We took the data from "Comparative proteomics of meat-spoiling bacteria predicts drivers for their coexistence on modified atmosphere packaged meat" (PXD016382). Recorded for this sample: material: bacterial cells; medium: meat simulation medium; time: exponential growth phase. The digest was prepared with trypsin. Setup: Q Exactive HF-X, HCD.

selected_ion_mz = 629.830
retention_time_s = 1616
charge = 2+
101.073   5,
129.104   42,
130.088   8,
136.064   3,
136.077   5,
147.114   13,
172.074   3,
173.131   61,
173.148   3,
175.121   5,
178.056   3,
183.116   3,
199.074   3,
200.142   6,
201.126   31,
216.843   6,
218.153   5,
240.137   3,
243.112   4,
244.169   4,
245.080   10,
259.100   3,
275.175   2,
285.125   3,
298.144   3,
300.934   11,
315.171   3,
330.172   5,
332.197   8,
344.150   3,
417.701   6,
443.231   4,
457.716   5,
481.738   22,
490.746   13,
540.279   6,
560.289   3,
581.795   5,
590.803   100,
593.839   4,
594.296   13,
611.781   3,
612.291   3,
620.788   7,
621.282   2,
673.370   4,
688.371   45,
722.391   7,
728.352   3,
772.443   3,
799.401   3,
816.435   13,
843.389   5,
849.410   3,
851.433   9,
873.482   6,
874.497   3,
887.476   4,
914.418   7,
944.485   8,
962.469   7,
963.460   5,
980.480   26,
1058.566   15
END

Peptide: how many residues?
It has 12 residues.

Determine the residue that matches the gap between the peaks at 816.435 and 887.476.
Gap 71.041: alanine (A), residue mass 71.037.

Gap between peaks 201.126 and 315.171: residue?
Gap of 114.045 observed, consistent with residue mass 114.043 for asparagine (N).

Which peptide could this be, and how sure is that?
LSNGAQPSETVR, firm

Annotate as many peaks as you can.
175.121 y1 +R, 688.371 y6, 816.435 y7 +Q, 887.476 y8 +A, 944.485 y9 +G, 201.126 b2 +LS, 315.171 b3 +N, 443.231 b5 +GA, 799.401 y7-NH3, 183.116 b2-H2O, 298.144 b3-NH3, 173.131 a2, 243.112 internal NGA, 330.172 internal ETV, 101.073 immonium Q

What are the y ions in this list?
y1, y6, y7, y8 and y9.